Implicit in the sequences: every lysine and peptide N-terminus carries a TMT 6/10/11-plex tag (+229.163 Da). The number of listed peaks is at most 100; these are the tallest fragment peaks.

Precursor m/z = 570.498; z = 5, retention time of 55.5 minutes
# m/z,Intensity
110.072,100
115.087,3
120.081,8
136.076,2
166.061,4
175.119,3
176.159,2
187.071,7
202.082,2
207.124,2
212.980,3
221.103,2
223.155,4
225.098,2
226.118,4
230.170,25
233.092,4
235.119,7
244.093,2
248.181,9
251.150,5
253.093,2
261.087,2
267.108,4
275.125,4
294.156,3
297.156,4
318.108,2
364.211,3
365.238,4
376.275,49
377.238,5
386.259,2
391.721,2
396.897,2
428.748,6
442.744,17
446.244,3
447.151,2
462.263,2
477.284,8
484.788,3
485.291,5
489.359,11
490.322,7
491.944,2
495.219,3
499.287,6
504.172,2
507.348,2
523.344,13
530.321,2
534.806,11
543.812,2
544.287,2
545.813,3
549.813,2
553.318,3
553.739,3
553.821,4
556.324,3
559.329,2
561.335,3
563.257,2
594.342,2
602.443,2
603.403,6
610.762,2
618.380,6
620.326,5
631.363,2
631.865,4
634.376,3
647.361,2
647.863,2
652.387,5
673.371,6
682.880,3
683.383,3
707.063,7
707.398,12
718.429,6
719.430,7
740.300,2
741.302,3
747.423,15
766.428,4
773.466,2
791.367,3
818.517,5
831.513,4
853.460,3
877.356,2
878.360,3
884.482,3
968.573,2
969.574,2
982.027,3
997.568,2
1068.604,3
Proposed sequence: FLQEHLAPQAHEIDHSNEFK (99%)
Share of listed intensity explained: 61%
Residues whose order the peaks leave open: P8-Q9, H11-E12, I13-D14
Fragment assignments: 110.072 imm(H); 376.275 y1; 230.170 whole tag; 442.744 b5(2+); 747.423 b4; 523.344 y2; 534.806 b7(2+); 120.081 imm(F); 719.430 a4; 490.322 b2; 499.287 b6(2+); 618.380 b3; 652.387 y3; 620.326 b14(3+); 377.238 b1; 251.150 int HL; 766.428 y4; 267.108 int EH; 297.156 int APQ; 223.155 int HL-CO; 226.118 int PQ; 1068.604 b7; 853.460 y5; 634.376 y3-H2O; 884.482 b5; 683.383 b10(2+) M+1; 495.219 int HEID; 682.880 b10(2+); 969.574 a6; 997.568 b6; 244.093 int NE; 544.287 b12(3+); 225.098 int HS; 647.863 b9(2+) M+1; 202.082 int SN; 647.361 b9(2+); 253.093 int DH; 563.257 int PQAHE

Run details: Sample from Equus caballus. Experimental condition: strain: Warmblood; material: gluteus medius muscle; mixed groups: myofibrillar myopathy and control horses in one TMT10 set; extract: RIPA buffer protein extract, tryptic peptides. The protease used was trypsin. Measurements were performed with Q Exactive HF as the instrument.